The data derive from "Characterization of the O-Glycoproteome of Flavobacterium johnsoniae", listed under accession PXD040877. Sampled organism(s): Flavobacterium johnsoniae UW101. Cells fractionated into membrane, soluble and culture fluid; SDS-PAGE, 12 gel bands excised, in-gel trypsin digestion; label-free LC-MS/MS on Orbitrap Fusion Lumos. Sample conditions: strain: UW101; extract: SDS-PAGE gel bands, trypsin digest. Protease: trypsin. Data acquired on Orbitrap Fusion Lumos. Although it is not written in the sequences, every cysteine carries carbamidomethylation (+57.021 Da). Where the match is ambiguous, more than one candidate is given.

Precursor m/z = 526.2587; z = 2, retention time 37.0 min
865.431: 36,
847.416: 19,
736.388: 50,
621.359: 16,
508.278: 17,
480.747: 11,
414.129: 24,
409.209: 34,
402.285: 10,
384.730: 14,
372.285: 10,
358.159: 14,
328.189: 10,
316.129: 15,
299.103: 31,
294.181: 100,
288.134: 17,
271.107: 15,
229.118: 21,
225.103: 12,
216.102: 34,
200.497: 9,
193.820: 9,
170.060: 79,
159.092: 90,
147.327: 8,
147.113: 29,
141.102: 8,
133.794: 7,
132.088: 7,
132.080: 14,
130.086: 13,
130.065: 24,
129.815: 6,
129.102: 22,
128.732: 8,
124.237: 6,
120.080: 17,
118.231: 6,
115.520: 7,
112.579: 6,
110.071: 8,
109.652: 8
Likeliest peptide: WEDIVDFK - 99%
Elemental formula: C50H70N10O15
Monoisotopic mass: 1050.5022 Da
Cleavages seen: 7 of 7
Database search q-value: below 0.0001
From protein: YD repeat protein (Fjoh_0606, A5FMC0)
Protein positions: 1458-1465
Ions assigned:
865.431: 36 = y7,
847.416: 19 = y7-H2O,
736.388: 50 = y6,
621.359: 16 = y5,
508.278: 17 = y4,
480.747: 11 = unknown,
414.129: 24 = unknown,
409.209: 34 = y3,
402.285: 10 = unknown,
384.730: 14 = unknown,
372.285: 10 = unknown,
358.159: 14 = int EDI,
328.189: 10 = int DIV,
316.129: 15 = b2,
299.103: 31 = unknown,
294.181: 100 = y2,
288.134: 17 = a2,
271.107: 15 = unknown,
229.118: 21 = int DI,
225.103: 12 = unknown,
216.102: 34 = unknown,
200.497: 9 = unknown,
193.820: 9 = unknown,
170.060: 79 = unknown,
159.092: 90 = imm W,
147.327: 8 = unknown,
147.113: 29 = y1,
141.102: 8 = unknown,
133.794: 7 = unknown,
132.088: 7 = unknown,
132.080: 14 = unknown,
130.086: 13 = y1-NH3,
130.065: 24 = unknown,
129.815: 6 = unknown,
129.102: 22 = y1-H2O,
128.732: 8 = unknown,
124.237: 6 = unknown,
120.080: 17 = imm F,
118.231: 6 = unknown,
115.520: 7 = unknown,
112.579: 6 = unknown,
110.071: 8 = unknown,
109.652: 8 = unknown